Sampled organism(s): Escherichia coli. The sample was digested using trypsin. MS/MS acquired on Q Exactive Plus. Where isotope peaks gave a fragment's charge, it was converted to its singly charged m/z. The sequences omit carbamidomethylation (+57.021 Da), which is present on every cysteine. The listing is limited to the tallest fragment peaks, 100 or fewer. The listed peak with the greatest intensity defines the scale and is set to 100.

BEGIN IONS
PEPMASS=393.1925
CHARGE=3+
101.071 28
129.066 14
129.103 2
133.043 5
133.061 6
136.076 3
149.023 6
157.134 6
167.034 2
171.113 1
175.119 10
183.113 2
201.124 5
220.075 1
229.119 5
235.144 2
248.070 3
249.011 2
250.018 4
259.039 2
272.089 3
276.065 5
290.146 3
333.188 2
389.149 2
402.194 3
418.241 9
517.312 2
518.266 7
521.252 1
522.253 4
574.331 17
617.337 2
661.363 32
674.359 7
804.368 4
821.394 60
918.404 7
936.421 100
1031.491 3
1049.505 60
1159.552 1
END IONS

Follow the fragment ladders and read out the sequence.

Taking the precursor at m/z 393.1925 with its charge of 3+, we get a neutral mass of 1176.556 Da.

y series, C-terminal end first, starting from the mass of water plus a proton (19.018):
y1 175.119: +156.101 = R
y2 290.146: +115.027 = D
y3 418.241: +128.095 = K
y4 517.312: +99.071 = V
y5 574.331: +57.019 = G
y6 661.363: +87.032 = S
y7 821.394: +160.031 = C(+57.02)
y8 936.421: +115.027 = D
y9 1049.505: +113.084 = L/I
From the final y ion to the full peptide (MH+): 128.06 = tentatively Q, or A + G, order unknown

Reading, N- to C-terminus: [128.06]LDCSGVKDR (unresolved stretches are given as masses). Each L may be isoleucine.

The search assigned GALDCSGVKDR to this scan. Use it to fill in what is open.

128.06: GA, 128.059 by calculation
Calculated mass 1176.556 Da; observed 1176.556 Da.

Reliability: confident, 99%
Peak annotations: 175.119 y1; 290.146 y2; 418.241 y3; 517.312 y4; 574.331 y5; 661.363 y6; 821.394 y7; 936.421 y8; 1049.505 y9; 129.066 b2; 804.368 y7-NH3; 402.194 y7-H2O++; 918.404 y8-H2O; 1031.491 y9-H2O; 101.071 a2; 201.124 LD-CO internal; 220.075 CS-CO internal; 229.119 LD internal; 248.070 CS internal; 276.065 DC internal; 389.149 LDC internal; 133.043 imm(C(cam))